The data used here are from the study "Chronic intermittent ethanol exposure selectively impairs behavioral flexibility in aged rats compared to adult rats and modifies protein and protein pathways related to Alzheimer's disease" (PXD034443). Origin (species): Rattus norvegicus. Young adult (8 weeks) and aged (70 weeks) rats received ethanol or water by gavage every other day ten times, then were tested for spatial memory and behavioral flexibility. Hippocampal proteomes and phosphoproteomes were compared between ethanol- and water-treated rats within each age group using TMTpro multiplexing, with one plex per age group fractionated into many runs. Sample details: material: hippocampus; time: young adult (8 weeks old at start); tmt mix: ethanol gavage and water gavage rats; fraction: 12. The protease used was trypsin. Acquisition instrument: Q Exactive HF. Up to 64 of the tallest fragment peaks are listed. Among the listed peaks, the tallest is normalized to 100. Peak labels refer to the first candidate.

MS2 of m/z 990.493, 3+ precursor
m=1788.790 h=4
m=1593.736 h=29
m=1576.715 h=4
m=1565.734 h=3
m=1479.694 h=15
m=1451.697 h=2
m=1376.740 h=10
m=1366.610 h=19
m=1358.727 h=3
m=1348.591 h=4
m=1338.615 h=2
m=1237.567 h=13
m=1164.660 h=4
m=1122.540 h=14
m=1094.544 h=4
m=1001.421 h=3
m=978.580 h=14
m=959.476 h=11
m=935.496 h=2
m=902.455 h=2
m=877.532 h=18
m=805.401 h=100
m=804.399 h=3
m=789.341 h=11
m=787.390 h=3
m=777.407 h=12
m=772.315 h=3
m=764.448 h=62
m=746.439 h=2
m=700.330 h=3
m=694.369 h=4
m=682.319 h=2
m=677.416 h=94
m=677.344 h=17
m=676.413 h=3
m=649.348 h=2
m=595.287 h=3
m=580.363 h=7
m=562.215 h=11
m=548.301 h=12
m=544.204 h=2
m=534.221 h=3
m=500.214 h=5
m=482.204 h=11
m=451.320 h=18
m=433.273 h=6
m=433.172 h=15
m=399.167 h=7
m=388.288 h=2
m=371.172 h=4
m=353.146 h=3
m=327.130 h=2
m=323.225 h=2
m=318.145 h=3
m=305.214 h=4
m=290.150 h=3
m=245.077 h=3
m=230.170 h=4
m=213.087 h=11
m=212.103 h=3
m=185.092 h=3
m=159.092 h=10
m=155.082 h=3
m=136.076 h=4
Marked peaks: y1 +K[TMTpro] (451.320) | y2 +E (580.363) | y3 +P (677.416) | y4 +S (764.448) | y5 +L (877.532) | y6 +T (978.580) | y7 +W (1164.660) | y9 +PD (1376.740) | b1 +[TMTpro]-Q (433.273) | b2 +D (548.301) | b3 +E (677.344) | b4 +Q (805.401) | b5 +P (902.455) | b6 +G (959.476) | b7 +Y (1122.540) | b8 +D (1237.567) | b9 +E (1366.610) | b10 +L (1479.694) | b11 +N (1593.736) | y4-18 (746.439) | y9-18 (1358.727) | b4-18 (787.390) | b9-18 (1348.591) | b11-17 (1576.715) | b13-17 (1788.790) | a3 (649.348) | a4 (777.407) | a7 (1094.544) | a9 (1338.615) | a10 (1451.697) | a11 (1565.734) | int. PG (155.082) | int. SP (185.092) | int. NP (212.103) | int. PD (213.087) | int. DE (245.077) | int. PGY (318.145) | int. NPD (327.130) | int. PDW (399.167) | int. PGYD (433.172) | int. PDWT (500.214) | int. PGYDE (562.215) | int. PDWTLS (700.330) | Y immonium (136.076) | W immonium (159.092) | tag ion (305.214)
Call: [TMTpro]-QDEQPGYDELNPDWTLSPEK[TMTpro] [0.99]
Mods: a TMTpro tag on the N-terminus and a TMTpro tag on K20
Chemical formula: C119[13C]14H199N27[15N]4O45
Theoretical neutral mass: 2968.4587 Da
Share of listed intensity explained: 90%
Bond coverage: 18 of 19
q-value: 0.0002
Protein's organism: Rattus norvegicus